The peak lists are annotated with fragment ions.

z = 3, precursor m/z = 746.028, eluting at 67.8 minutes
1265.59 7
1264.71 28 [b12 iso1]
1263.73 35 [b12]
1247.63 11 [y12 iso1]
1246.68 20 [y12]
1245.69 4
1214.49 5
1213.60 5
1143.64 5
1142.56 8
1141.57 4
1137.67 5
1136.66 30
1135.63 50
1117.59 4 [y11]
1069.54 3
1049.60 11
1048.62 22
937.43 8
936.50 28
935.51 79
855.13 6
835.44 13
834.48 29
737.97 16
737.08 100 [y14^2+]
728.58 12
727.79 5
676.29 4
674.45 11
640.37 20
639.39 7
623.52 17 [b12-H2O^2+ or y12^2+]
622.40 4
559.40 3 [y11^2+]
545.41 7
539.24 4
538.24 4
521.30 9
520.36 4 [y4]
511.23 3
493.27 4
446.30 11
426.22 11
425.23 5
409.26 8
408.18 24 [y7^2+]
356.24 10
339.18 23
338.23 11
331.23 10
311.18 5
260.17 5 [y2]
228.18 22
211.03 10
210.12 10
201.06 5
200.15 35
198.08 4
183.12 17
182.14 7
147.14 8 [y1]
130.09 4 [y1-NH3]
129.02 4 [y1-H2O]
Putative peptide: SDLDLGYEPEGSASPTPPYLK
Match confidence: fairly high, 90%
Chemical formula: C100H150N22O36
Calculated monoisotopic mass: 2235.0583 Da
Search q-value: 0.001
Residues the ladder does not order: S1-Y7, E8-P9, G11-S12, A13-S14, P15-P17, P18-Y19

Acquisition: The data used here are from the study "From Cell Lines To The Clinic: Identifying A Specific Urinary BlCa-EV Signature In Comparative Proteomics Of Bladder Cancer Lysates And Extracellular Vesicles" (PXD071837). The sample under study is from Homo sapiens. Digest: trypsin. Fragmentation was carried out by HCD, with Orbitrap Eclipse as the instrument. MS2 resolution: low (0.5 m/z tolerance).